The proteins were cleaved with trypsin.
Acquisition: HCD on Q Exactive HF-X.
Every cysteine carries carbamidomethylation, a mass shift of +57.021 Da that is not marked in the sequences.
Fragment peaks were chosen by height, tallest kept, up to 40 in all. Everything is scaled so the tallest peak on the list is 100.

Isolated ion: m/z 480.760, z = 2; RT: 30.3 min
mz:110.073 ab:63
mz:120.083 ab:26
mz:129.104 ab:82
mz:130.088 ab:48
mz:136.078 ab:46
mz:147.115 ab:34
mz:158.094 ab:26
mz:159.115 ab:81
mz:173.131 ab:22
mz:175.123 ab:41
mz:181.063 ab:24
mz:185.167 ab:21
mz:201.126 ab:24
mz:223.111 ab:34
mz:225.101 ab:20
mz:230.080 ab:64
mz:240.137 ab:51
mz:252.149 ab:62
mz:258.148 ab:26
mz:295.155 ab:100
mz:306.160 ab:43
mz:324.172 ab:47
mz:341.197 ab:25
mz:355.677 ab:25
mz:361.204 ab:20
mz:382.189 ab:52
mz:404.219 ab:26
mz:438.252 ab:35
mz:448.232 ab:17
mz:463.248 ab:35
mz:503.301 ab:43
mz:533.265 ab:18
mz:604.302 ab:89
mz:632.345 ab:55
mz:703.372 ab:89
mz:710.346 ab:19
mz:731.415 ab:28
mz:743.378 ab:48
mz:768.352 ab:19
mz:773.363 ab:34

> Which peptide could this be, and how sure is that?
1. GSIVAEAGEK	very strong, 99%

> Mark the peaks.
129.104,y1-H2O
130.088,y1-NH3
147.115,y1
240.137,b3-H2O
258.148,b3
404.219,y4
533.265,y5
604.302,y6
703.372,y7

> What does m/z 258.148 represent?
m/z 258.148 represents b3, namely the first 3 residues (GSI), charge 1+.